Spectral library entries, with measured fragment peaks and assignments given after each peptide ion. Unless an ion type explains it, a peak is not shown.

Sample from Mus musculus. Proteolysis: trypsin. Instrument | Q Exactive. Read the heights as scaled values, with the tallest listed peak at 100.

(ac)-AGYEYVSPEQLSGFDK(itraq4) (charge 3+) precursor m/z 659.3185
120.081;17 "immonium F"
136.076;100 "immonium Y"
145.109;17 "cleaved tag"
185.092;7 "internal SP"
193.097;30 "internal GY-CO"
199.108;9 "internal PE-CO"
221.092;8 "internal GY"
227.103;15 "internal PE"
265.118;8 "internal YE-CO"
291.215;60 "y1"
293.112;14 "internal YE"
306.145;25 "a3"
314.134;6 "internal SPE"
334.139;24 "b3"
350.135;15 "internal GYE"
355.161;27 "internal PEQ"
406.241;18 "y2"
463.182;21 "b4"
553.310;8 "y3"
610.332;30 "y4"
697.364;42 "y5"
810.449;16 "y6"
921.481;6 "y7-NH3"
938.506;6 "y7"
Estimated confidence: 0.99

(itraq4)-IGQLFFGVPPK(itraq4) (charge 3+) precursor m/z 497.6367
120.081;100 "immonium F"
145.108;25 "cleaved tag"
243.164;20 "y3^2"
291.215;58 "y1"
388.267;61 "y2"
443.274;39 "b3"
485.320;54 "y3"
528.363;11 "a4"
556.357;55 "b4"
675.431;11 "a5"
703.427;32 "b5"
907.517;18 "b7"
Estimated confidence: 0.99

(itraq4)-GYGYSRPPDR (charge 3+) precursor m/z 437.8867
112.087;13 "immonium R-NH3"
136.076;44 "immonium Y"
145.108;34 "cleaved tag"
158.092;17 "y1-NH3"
175.119;100 "y1"
202.130;8 "b1"
290.146;8 "y2"
387.199;17 "y3"
414.709;9 "b6^2"
422.216;25 "b3"
466.241;9 "y4-H2O"
467.221;8 "y4-NH3"
474.233;10 "y8^2"
484.251;36 "y4"
710.358;9 "y6-NH3"
Estimated confidence: 0.90

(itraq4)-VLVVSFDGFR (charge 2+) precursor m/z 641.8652
120.081;18 "immonium F"
145.108;29 "cleaved tag"
158.092;8 "y1-NH3"
175.119;25 "y1"
185.165;4 "internal LV-CO"
213.160;7 "internal LV"
216.182;15 "a1"
244.177;26 "b1"
305.160;4 "y2-NH3"
312.228;4 "internal LVV"
357.262;30 "b2"
362.182;8 "y3-NH3"
379.208;100 "y3"
428.335;9 "a3"
456.330;28 "b3"
477.209;6 "y4-NH3"
494.235;5 "y4"
555.398;6 "b4"
624.422;4 "b5-H2O"
728.336;27 "y6"
827.405;42 "y7"
926.473;37 "y8"
1039.557;60 "y9"
Estimated confidence: 0.99

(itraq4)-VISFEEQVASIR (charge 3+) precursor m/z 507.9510
102.055;27 "immonium E"
120.081;24 "immonium F"
145.108;28 "cleaved tag"
175.119;30 "y1"
216.183;11 "a1"
244.177;27 "b1"
271.176;11 "y2-NH3"
357.262;23 "b2"
375.235;27 "y3"
426.283;38 "b3-H2O"
444.294;35 "b3"
446.272;100 "y4"
545.340;58 "y5"
563.367;11 "a4"
573.352;34 "b4-H2O"
591.363;14 "b4"
656.373;18 "y6-NH3"
673.399;23 "y6"
720.405;40 "b5"
802.442;11 "y7"
849.448;14 "b6"
Estimated confidence: 0.99

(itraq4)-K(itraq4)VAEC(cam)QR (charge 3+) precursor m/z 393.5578
101.071;14 "immonium Q"
112.087;17 "immonium R-NH3"
133.043;29 "immonium C(cam)"
145.108;82 "cleaved tag"
158.092;24 "y1-NH3"
175.119;100 "y1"
209.156;84 "b1^2"
258.690;30 "b2^2"
286.151;33 "y2-NH3"
294.210;62 "b3^2"
303.177;15 "y2"
358.730;44 "b4^2"
446.181;19 "y3-NH3"
463.209;56 "y3"
592.250;43 "y4"
663.288;63 "y5"
762.357;50 "y6"
Estimated confidence: 0.99